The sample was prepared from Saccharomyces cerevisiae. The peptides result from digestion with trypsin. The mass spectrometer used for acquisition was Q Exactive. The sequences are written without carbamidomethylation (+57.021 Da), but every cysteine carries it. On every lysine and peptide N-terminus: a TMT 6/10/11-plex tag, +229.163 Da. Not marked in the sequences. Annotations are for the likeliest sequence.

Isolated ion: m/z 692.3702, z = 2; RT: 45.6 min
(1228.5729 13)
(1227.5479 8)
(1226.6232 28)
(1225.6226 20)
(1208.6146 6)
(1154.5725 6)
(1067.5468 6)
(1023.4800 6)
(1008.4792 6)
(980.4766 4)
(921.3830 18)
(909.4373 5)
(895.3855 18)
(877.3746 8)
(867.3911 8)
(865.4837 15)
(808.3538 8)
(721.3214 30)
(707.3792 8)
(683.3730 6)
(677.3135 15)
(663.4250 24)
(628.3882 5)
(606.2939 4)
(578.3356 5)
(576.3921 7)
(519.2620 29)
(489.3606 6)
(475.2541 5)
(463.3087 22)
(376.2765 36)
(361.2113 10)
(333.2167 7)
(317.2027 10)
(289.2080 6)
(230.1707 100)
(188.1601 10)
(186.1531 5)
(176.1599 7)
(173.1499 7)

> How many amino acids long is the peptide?
Its length is 9 residues.

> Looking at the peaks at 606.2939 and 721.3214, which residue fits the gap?
The spacing comes out at 115.0275. That corresponds to aspartate (D), residue mass 115.0269.

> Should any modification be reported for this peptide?
None to report.

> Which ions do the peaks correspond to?
y1 +K = 376.2765, y2 +I = 489.3606, y3 +S = 576.3921, y4 +S = 663.4250, y6 +SD = 865.4837, y8 +SD = 1067.5468, b1 +S = 317.2027, b3 +SD = 519.2620, b4 +S = 606.2939, b5 +D = 721.3214, b6 +S = 808.3538, b7 +S = 895.3855, b8 +I = 1008.4792, b7-H2O = 877.3746, a1 = 289.2080, a7 = 867.3911, a8 = 980.4766, parent-H2O++ = 683.3730, tag ion = 230.1707

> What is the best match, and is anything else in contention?
SSDSDSSIK
P(correct): 99%
Probably co-isolated: MNSDEDSK, charge 2, m/z 692.34; its peaks: y2 = 463.3087, b2 = 475.2541, y3 = 578.3356, b4 = 677.3135, y4 = 707.3792, y6 = 909.4373, b6 = 921.3830, y7 = 1023.4800